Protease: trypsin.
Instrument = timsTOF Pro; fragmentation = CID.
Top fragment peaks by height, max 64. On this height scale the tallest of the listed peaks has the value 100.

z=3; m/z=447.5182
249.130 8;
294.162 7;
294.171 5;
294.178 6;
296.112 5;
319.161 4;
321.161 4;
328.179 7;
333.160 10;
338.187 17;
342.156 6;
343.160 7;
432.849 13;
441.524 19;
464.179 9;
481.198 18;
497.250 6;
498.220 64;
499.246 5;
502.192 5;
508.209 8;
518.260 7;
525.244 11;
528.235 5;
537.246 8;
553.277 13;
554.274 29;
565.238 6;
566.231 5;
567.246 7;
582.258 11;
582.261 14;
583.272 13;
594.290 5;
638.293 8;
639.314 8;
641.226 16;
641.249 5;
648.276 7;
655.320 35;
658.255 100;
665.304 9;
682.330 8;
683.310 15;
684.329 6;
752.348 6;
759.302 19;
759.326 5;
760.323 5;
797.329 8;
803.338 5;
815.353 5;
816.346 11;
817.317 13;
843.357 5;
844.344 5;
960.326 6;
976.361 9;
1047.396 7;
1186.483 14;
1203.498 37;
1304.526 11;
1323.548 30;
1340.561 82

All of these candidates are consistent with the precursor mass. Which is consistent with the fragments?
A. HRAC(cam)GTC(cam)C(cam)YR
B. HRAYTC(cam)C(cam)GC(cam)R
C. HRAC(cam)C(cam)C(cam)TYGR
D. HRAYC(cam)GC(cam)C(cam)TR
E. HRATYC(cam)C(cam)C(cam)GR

Selected: A, HRAC(cam)GTC(cam)C(cam)YR. Matching b and y ions: 13 for A, 4 for B, 5 for C, 4 for D and 4 for E.

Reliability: secure
Assigned peaks: 294.17 = b2; 321.16 = y2-NH3; 333.16 = b6-H2O^2; 338.19 = y2; 342.16 = b6^2; 441.52 = precursor-H2O^3; 481.20 = y3-NH3; 497.25 = a4; 498.22 = y3; 502.19 = b8^2; 508.21 = b4-NH3; 525.24 = b4; 565.24 = b5-NH3; 582.26 = b5; 641.23 = y4-NH3; 655.32 = a6; 658.26 = y4; 665.30 = b6-H2O; 683.31 = b6; 759.30 = y5; 815.35 = a7; 843.36 = b7; 976.36 = y7; 1047.40 = y8; 1186.48 = y9-NH3; 1203.50 = y9; 1340.56 = precursor